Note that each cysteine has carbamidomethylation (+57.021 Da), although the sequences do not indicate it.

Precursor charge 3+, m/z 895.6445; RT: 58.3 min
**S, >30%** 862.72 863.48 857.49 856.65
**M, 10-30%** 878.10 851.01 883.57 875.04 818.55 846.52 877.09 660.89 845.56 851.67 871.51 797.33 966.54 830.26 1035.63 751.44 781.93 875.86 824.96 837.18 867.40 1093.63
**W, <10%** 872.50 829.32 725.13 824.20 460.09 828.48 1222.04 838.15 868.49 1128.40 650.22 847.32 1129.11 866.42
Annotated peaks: 650.22 [y6+] | 660.89 [y12++] | 818.55 [y15++] | 966.54 [y17++] | 460.09 [b4-H3PO4+ or y9++] | 751.44 [y7+ or b13-H3PO4++] | 862.72 [p-H3PO4+++]
ID: ETCS[+79.9663]PVS[+79.9663]EGEEFSS[+79.9663]PATNTCGAK
Match probability: 30%
Lower-ranked matches: ET[+79.9663]CS[+79.9663]PVSEGEEFSS[+79.9663]PATNTCGAK (confidence 15%); ETCS[+79.9663]PVSEGEEFS[+79.9663]S[+79.9663]PATNTCGAK (confidence 15%); ETCS[+79.9663]PVS[+79.9663]EGEEFS[+79.9663]SPATNTCGAK (confidence 10%); another sequence or form (confidence 30%)
The peaks do not settle the modification site.
Precursor neutral mass: 2683.912 Da

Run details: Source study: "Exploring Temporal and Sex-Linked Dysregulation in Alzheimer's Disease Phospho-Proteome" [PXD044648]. Species sampled: Mus musculus. Experimental condition: material: hippocampus; time: 9 months of age; extract: TiO2-enriched phosphopeptides. Cleaved with trypsin. Setup: LTQ Orbitrap Elite, CID. Fragments were measured at unit resolution, so match them within 0.5 m/z.